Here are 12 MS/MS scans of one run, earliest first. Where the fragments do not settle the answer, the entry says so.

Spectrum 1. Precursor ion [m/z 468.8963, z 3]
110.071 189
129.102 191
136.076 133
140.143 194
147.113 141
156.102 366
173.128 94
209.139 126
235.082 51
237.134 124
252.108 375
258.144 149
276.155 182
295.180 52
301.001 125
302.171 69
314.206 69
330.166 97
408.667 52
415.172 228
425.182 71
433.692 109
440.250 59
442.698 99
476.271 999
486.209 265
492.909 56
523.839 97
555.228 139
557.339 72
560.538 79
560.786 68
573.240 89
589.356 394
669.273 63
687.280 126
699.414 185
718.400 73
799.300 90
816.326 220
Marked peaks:
- y1, 147.113
- y2, 276.155
- y3, 476.271
- y4, 589.356
- y4++, 295.180
- y5, 718.400
- b2, 252.108
- b3, 415.172
- b4, 486.209
- b5, 573.240
- b6, 687.280
- b7, 816.326
- b7++, 408.667
- y1-H2O, 129.102
- y2-H2O, 258.144
- b2-NH3, 235.082
- b5-H2O, 555.228
- b6-H2O, 669.273
- b7-NH3, 799.300
- int(K(+72.02)E-CO), 302.171
- int(IK(+72.02)), 314.206
- int(K(+72.02)E), 330.166
- H immonium, 110.071
- Y immonium, 136.076
Suggested sequence: NHYASNEIK(+72.02)EK [highly likely, 90%]

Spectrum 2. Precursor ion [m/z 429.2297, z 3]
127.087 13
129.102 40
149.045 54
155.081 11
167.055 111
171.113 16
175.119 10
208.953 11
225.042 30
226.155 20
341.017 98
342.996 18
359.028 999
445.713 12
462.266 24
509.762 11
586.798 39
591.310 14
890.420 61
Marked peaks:
- y1, 175.119
- y3, 462.266
- y4, 591.310
- y7, 890.420
- y7++, 445.713
- y8++, 509.762
- y10++, 586.798
- b2, 171.113
Suggested sequence: LGPKPSDESK(+72.02)R [about even, 40%]

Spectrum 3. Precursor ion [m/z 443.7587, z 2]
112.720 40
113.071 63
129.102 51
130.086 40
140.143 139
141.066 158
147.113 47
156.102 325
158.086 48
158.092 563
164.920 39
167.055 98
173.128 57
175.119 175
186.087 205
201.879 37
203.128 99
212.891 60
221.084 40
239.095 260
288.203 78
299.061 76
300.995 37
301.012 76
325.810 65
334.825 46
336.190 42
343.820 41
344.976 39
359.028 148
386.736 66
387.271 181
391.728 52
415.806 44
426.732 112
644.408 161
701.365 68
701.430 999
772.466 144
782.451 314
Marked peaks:
- y1, 175.119
- y2, 288.203
- y3, 387.271
- y5, 644.408
- y6, 701.430
- y7, 772.466
- y7++, 386.736
- b2, 186.087
- a2, 158.092
Suggested sequence: NAGGK(+72.02)VLR [highly likely, 90%]

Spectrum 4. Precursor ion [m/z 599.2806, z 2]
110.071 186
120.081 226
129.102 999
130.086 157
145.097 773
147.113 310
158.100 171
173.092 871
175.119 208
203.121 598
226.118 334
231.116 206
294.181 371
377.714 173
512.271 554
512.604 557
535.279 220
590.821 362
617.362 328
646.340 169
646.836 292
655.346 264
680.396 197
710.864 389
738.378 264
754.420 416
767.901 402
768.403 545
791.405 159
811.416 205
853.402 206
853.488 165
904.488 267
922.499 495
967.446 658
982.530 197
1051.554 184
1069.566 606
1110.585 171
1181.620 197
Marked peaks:
- y1, 175.119
- y5, 738.378
- y6, 853.402
- y7, 967.446
- b2, 231.116
- a2, 203.121
Suggested sequence: MVNDAEK(+72.02)YR [more likely than not, 70%]

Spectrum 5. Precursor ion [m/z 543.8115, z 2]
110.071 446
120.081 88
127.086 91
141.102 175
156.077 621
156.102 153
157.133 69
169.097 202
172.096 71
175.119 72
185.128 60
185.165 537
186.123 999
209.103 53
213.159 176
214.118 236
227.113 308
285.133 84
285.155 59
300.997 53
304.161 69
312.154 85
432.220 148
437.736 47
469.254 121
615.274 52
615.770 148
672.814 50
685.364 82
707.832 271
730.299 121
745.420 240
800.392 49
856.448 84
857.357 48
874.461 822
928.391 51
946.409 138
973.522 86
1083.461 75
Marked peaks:
- y1, 175.119
- y2, 304.161
- y3, 432.220
- y5, 745.420
- y6, 874.461
- y6++, 437.736
- y7, 973.522
- b2, 213.159
- y6-H2O, 856.448
- a2, 185.165
Suggested sequence: LVEK(+72.02)LQER [highly likely, 90%]

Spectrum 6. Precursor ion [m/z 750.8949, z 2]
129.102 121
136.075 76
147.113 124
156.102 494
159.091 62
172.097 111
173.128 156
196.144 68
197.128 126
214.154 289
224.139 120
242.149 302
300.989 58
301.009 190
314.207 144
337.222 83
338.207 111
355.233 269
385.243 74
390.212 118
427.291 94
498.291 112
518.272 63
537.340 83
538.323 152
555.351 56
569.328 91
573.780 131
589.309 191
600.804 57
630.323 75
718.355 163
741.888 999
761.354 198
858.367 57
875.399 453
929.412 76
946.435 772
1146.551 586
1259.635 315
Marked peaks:
- y1, 147.113
- y3, 390.212
- y4, 518.272
- y5, 589.309
- y7, 761.354
- y8, 875.399
- y9, 946.435
- y10, 1146.551
- y10++, 573.780
- y11, 1259.635
- y11++, 630.323
- b2, 242.149
- b3, 355.233
- b4, 555.351
- y1-H2O, 129.102
- y8-NH3, 858.367
- y9-NH3, 929.412
- b2-H2O, 224.139
- b3-H2O, 337.222
- b3-NH3, 338.207
- b4-H2O, 537.340
- b4-NH3, 538.323
- a2, 214.154
- prec-H2O++, 741.888
- int(IK(+72.02)), 314.207
- int(IK(+72.02)A), 385.243
- int(LIK(+72.02)), 427.291
- W immonium, 159.091
Suggested sequence: QLIK(+72.02)ANGDAQGWK [highly likely, 90%]

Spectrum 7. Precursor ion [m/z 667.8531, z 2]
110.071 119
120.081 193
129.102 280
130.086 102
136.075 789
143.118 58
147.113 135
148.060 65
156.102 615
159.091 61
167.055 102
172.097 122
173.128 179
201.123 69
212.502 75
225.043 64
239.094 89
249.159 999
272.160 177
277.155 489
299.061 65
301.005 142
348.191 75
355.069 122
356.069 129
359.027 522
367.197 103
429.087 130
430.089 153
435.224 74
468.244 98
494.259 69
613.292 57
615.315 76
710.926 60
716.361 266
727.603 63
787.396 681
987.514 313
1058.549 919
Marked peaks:
- y1, 147.113
- y3, 367.197
- y4, 468.244
- y5, 615.315
- y6, 716.361
- y7, 787.396
- y8, 987.514
- y8++, 494.259
- y9, 1058.549
- b2, 277.155
- b3, 348.191
- y1-H2O, 129.102
- y1-NH3, 130.086
- a2, 249.159
- int(AK(+72.02)), 272.160
- int(YAK(+72.02)), 435.224
- F immonium, 120.081
- Y immonium, 136.075
Suggested sequence: LYAK(+72.02)ATFTGYK [highly likely, 90%]

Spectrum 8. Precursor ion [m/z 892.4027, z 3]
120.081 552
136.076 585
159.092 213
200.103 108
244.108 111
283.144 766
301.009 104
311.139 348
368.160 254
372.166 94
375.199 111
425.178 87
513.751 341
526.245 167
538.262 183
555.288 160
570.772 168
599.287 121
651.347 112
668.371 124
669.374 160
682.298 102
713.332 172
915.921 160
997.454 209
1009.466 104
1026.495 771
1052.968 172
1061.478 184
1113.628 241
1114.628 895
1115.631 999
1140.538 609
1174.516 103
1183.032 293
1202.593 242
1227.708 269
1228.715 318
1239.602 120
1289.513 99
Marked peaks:
- y3, 375.199
- y5, 599.287
- y6, 713.332
- b2, 311.139
- b3, 368.160
- b5, 682.298
- a2, 283.144
- int(GWQ), 372.166
- F immonium, 120.081
- Y immonium, 136.076
- W immonium, 159.092
Suggested sequence: YFGWQYNSEN(+0.98)FVNPK(+86.04)NSHNNK as its M+1 isotope [less likely, 15%] / YFGWQYN(+0.98)SENFVNPK(+86.04)NSHNNK as its M+1 isotope [less likely, 10%] / YFGWQYNSENFVN(+0.98)PK(+86.04)NSHNNK as its M+1 isotope [less likely, 10%]

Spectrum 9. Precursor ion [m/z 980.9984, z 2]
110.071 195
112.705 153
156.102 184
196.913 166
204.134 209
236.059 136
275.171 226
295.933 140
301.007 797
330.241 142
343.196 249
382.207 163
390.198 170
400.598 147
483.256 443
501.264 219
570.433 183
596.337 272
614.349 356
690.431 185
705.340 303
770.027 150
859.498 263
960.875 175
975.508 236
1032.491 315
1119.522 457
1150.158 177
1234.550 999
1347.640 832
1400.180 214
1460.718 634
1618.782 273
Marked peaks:
- y2, 204.134
- y3, 275.171
- y4, 390.198
- y6, 705.340
- y9, 1032.491
- y10, 1119.522
- y11, 1234.550
- y12, 1347.640
- y13, 1460.718
- y15, 1618.782
- b4, 343.196
- b6, 501.264
- b7, 614.349
- b6-H2O, 483.256
- b7-H2O, 596.337
Suggested sequence: AGITSALLDSAQQK(+72.02)DDAGK [highly likely, 90%]

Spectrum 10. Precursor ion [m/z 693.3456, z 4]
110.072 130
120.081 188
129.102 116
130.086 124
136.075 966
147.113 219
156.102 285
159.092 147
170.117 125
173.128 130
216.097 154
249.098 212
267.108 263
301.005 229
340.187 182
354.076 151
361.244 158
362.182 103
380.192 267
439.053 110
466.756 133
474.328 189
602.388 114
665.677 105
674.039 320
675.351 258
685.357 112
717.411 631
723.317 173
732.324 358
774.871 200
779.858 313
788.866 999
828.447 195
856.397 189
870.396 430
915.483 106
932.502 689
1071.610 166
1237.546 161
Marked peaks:
- y1, 147.113
- y2, 361.244
- y3, 474.328
- y4, 602.388
- y5, 717.411
- y7, 932.502
- y7++, 466.756
- b2, 267.108
- b3, 380.192
- b10, 1237.546
- b12++, 732.324
- b13++, 788.866
- b14++, 870.396
- y1-H2O, 129.102
- y1-NH3, 130.086
- y6-NH3, 828.447
- y7-NH3, 915.483
- b2-H2O, 249.098
- b3-H2O, 362.182
- b12-H2O++, 723.317
- b13-H2O++, 779.858
- int(SQ), 216.097
- int(PEL), 340.187
- H immonium, 110.072
- F immonium, 120.081
- Y immonium, 136.075
Suggested sequence: EHITEEDVHFPELYVSQDQLK(+86.04)K [highly likely, 90%]

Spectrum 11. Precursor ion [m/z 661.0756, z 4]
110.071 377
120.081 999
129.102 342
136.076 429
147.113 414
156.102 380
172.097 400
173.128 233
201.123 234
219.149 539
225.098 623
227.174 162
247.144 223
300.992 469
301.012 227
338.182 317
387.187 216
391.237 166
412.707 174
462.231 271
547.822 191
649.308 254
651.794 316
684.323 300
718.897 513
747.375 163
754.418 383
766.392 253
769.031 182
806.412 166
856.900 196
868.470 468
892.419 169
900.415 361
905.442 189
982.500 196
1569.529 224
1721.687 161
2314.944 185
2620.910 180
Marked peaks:
- y4, 462.231
- y11++, 649.308
- b2, 225.098
- b3, 338.182
- H immonium, 110.071
- F immonium, 120.081
Suggested sequence: SHLLMFLSK(+86.04)EAGHFDQ(+0.98)HLESAR as its M+1 isotope [less likely, 20%] / SHLLMFLSK(+86.04)EAGHFDQHLESAR as its M+2 isotope [less likely, 20%]

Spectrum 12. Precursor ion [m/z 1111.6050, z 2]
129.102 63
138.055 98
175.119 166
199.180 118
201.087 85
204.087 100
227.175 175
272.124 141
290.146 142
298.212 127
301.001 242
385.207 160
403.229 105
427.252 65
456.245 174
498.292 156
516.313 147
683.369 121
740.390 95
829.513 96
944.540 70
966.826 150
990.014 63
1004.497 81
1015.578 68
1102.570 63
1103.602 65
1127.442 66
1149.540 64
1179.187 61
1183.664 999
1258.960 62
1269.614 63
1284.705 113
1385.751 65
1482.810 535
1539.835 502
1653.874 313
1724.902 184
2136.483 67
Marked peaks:
- y1, 175.119
- y2, 290.146
- y3, 403.229
- y4, 516.313
- y6, 829.513
- y7, 944.540
- y8, 1015.578
- y10, 1183.664
- y11, 1284.705
- y12, 1385.751
- y13, 1482.810
- y14, 1539.835
- y15, 1653.874
- y16, 1724.902
- b2, 227.175
- b3, 298.212
- b4, 427.252
- b5, 498.292
- b7, 683.369
- b8, 740.390
- y19-NH3++, 990.014
- a2, 199.180
- int(AE), 201.087
- int(AEA), 272.124
- int(IAEA), 385.207
Suggested sequence: IIAEAANGPTTPAADK(+72.02)ILLDR [highly likely, 90%]

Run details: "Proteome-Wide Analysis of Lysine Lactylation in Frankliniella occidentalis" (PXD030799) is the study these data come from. Sample from Frankliniella sp. BIOUG14947-G11. Survey of lysine lactylation across the proteome of the western flower thrips, a vector of plant viruses. Whole thrips proteins were digested and lactylated peptides were enriched with an anti-lactyllysine antibody; there are no experimental groups. Experimental condition: material: whole insect; extract: anti-lactyllysine immunoaffinity enrichment. Proteolytic enzyme: trypsin. MS instrument: Q Exactive HF | fragmentation: HCD.